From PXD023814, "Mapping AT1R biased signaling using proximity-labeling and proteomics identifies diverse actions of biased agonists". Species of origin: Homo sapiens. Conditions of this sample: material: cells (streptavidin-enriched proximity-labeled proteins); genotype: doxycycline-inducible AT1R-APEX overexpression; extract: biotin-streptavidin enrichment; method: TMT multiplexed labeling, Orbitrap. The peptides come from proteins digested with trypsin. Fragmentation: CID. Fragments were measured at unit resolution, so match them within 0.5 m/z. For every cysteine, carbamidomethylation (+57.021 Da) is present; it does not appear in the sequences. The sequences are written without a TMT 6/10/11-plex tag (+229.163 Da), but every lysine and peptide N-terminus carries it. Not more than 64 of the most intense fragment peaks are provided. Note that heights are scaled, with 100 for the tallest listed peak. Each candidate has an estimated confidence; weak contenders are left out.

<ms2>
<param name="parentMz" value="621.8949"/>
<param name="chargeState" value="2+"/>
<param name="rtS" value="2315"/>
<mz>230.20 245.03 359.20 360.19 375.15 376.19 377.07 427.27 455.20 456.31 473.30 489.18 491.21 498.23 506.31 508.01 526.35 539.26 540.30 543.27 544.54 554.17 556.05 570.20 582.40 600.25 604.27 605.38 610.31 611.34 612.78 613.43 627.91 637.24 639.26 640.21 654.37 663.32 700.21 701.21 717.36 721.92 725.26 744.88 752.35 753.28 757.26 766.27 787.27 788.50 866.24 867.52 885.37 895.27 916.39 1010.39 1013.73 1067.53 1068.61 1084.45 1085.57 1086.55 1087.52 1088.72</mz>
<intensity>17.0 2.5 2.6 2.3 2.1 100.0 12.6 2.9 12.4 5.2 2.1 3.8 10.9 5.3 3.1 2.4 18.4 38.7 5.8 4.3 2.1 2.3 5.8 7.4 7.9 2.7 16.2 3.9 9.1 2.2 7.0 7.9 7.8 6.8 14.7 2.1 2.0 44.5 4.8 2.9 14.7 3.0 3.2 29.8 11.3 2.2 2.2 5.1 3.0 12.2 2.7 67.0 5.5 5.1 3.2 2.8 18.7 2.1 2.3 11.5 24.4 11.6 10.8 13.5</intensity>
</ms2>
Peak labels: y1 +K 376.19; y2 +D 491.21; y3 +L 604.27; y4 +L 717.36; y5 +A 788.50; y6 +Q 916.39; b2 +PQ 455.20; b3 +A 526.35; b4 +L 639.26; b5 +L 752.35; b6 +D 867.52; y2-H2O 473.30; a2 427.27; a3 498.23; prec-H2O++ 612.78; y1 13C 377.07; b2 13C 456.31; y3 13C 605.38; b4 13C 640.21; b5 13C 753.28
Top candidate: PQALLDK
How sure: confident, 99%
Competing matches: none in contention
Calculated monoisotopic mass: 1241.7749 Da; Cleavages seen: 6 of 6; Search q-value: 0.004